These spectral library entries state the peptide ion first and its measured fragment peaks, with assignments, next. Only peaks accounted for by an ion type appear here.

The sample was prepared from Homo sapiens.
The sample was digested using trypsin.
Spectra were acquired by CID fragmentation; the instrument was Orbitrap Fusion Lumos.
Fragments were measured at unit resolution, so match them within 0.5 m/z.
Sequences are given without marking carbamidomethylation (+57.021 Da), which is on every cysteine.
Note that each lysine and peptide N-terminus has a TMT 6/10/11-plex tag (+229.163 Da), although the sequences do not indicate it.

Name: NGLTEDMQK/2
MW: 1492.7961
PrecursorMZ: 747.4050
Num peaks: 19
344.23 9 b1
376.24 15 y1
401.24 10 b2
504.35 7 y2
514.34 17 b3
615.39 12 b4
635.41 92 y3
636.36 5 y3 13C
732.41 4 y4-H2O
738.73 71 precursor-H2O²⁺
842.41 5 b6-NH3
859.48 100 b6
860.39 7 b6 13C
879.43 12 y5
980.52 27 y6
990.45 8 b7
1093.59 6 y7
1118.54 14 b8
1150.60 18 y8
How sure: 99%

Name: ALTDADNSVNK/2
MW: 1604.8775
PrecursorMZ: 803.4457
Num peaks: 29
301.22 14 b1
376.25 11 y1
414.28 21 b2
490.30 25 y2
515.38 13 b3
589.39 10 y3
630.41 99 b4
631.40 6 b4 13C
676.47 11 y4
701.42 13 b5
772.52 9 y5-H2O
773.47 9 y5-NH3
790.49 83 y5
791.49 9 y5 13C
794.77 65 precursor-H2O²⁺
816.42 76 b6
817.51 5 b6 13C
905.44 20 y6
930.42 15 b7
976.55 100 y7
977.64 8 y7 13C
1017.46 11 b8
1091.53 27 y8
1098.59 11 b9-H2O
1116.56 13 b9
1192.58 37 y9
1230.61 13 b10
1231.57 6 b10 13C
1305.70 18 y10
How sure: 99%

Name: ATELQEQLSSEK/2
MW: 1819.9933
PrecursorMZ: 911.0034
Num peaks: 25
376.23 29 y1
402.25 9 b2
505.28 11 y2
531.34 48 b3
592.32 28 y3
644.37 26 b4
679.33 41 y4
772.45 42 b5
792.46 36 y5
901.36 30 b6
902.34 100 precursor-H2O²⁺
920.57 23 y6
1001.52 12 a7
1029.57 31 b7
1031.49 8 y7-H2O
1049.56 48 y7
1142.60 44 b8
1177.57 30 y8
1229.75 29 b9
1290.69 52 y9
1316.62 9 b10
1419.74 25 y10
1427.68 19 b11-H2O
1445.71 22 b11
1520.76 25 y11
How sure: 99%

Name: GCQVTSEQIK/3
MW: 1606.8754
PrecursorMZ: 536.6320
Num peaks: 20
309.25 3 y3²⁺
373.90 3 y4²⁺
376.27 57 y1
377.32 3 y1 13C
388.23 9 b5²⁺
417.41 4 y5²⁺
422.79 7 b6-H2O²⁺
467.94 2 y6²⁺
487.26 15 b7-H2O²⁺
489.44 19 y2
496.23 6 b7²⁺
560.38 22 b8²⁺
607.84 3 b9-H2O²⁺
616.96 100 b9²⁺
674.26 10 b4
746.44 2 y4
775.40 10 b5
776.49 2 b5 13C
862.42 5 b6
1119.53 3 b8
How sure: 98%